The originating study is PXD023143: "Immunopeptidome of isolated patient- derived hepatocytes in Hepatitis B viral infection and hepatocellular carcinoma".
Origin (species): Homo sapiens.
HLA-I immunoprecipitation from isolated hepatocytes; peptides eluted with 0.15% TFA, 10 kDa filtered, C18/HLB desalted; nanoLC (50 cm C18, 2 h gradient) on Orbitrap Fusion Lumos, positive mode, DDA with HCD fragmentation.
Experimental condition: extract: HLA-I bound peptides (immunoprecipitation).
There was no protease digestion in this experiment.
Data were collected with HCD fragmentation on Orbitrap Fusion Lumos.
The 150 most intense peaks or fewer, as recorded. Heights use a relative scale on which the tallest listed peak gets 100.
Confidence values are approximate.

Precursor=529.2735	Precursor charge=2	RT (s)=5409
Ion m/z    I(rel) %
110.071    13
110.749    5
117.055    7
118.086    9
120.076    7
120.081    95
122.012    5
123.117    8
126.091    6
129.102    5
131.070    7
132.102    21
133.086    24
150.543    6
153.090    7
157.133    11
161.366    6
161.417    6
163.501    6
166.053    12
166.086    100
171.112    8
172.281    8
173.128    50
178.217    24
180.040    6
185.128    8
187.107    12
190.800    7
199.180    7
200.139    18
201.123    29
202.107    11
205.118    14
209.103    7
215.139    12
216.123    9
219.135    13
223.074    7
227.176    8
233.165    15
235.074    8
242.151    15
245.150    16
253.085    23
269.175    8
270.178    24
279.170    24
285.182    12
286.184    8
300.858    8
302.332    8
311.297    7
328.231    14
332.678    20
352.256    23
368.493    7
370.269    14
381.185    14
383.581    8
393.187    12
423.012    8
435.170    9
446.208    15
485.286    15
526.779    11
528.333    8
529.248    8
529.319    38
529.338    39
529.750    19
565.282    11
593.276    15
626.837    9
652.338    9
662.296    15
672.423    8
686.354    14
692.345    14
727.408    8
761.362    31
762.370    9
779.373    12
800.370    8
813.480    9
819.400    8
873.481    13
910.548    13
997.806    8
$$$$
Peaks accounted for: 166.09: y1+ +F, 279.17: y2+ +L, 242.15: b2+ +IQ, 446.21: b4+ +GM(+15.99), 593.28: b5+ +F, 692.35: b6+ +V, 779.37: b7+ +S, 761.36: b7-H2O+, 565.28: a5+, 120.08: Imm-F, 762.37: b7-H2O+ M+1
Candidates: {"IQGM(+15.99)FVSLF": "firm"}
Formula: C50H76N10O13S; Precursor mass error: +1.0 ppm; Explained intensity: 26%; Bond coverage: 6 of 8; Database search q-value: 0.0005; From protein: Etoposide-induced protein 2.4 homolog (EI24, O14681); Position in protein: 186-194; Measured neutral mass: 1056.532 Da; Residues whose order the peaks leave open: I1-Q2, G3-M4